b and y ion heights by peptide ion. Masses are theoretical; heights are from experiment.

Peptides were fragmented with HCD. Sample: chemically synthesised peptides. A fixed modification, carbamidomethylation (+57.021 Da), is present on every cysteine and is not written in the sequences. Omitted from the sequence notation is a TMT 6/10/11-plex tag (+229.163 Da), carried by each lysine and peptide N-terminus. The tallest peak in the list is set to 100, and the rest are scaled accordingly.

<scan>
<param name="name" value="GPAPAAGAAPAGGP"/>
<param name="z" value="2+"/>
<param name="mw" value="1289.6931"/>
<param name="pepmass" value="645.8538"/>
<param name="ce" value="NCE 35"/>
<mz_array>116.071 173.092 230.114 287.192 301.151 384.244 398.203 455.282 469.241 552.334 623.371 694.409 751.430 822.467 893.504 1061.594 1118.616 1175.637</mz_array>
<intensity_array>52.0 34.0 22.0 4.0 9.0 2.0 74.0 35.0 9.0 2.0 22.0 16.0 32.0 75.0 100.0 9.0 10.0 5.0</intensity_array>
<ann>"y1+" "y2+" "y3+" "b1+" "y4+" "b2+" "y5+" "b3+" "y6+" "b4+" "b5+" "b6+" "b7+" "b8+" "b9+" "b11+" "b12+" "b13+"</ann>
</scan>